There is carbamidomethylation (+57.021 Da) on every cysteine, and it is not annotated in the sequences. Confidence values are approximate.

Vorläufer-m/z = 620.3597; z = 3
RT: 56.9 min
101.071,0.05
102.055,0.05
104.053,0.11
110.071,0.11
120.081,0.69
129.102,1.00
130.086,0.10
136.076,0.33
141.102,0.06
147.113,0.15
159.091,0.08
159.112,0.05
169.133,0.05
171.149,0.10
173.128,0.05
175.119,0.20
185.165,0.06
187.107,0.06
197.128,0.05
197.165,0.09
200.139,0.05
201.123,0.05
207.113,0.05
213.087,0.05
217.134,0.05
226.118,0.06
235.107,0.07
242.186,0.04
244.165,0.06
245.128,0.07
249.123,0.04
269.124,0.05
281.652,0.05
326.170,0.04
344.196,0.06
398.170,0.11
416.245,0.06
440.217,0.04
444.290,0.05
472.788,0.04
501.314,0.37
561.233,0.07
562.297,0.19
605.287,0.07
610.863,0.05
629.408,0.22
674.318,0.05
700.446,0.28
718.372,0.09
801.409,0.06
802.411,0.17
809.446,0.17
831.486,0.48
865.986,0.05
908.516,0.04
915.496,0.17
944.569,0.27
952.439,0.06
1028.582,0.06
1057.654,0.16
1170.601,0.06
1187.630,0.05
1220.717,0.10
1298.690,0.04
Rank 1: KLSFYYLIMAKGGIVR
Estimated confidence: 99%
Elemental formula: C89H143N21O20S
Calculated mass: 1858.0539 Da
Bonds covered: 11 of 15
Species: Homo sapiens
Measured neutral mass: 1858.057 Da
Order not fixed by the main ion series: S3-Y5, G13-V15
Ions assigned: 104.053 [imm M], 120.081 [imm F], 136.076 [imm Y], 173.128 [internal LS-CO], 175.119 [y1], 200.139 [internal AK], 201.123 [internal LS], 207.113 [internal SF-CO], 235.107 [internal SF], 242.186 [b2], 398.170 [internal SFY], 416.245 [y8++], 440.217 [internal YYL], 444.290 [y4], 472.788 [y9++], 501.314 [y5], 561.233 [internal SFYY], 610.863 [y11++], 629.408 [y6], 700.446 [y7], 802.411 [b6], 809.446 [y14++], 831.486 [y8], 865.986 [y15++], 915.496 [b7], 944.569 [y9], 1028.582 [b8], 1057.654 [y10], 1220.717 [y11]

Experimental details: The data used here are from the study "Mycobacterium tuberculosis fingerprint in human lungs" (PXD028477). Species in the dataset: Homo sapiens and Mycobacterium tuberculosis H37Rv. Recorded for this sample: material: exhaled breath condensate; extract: total protein, trypsin digest. The peptides result from digestion with trypsin. Spectra from Q Exactive HF-X.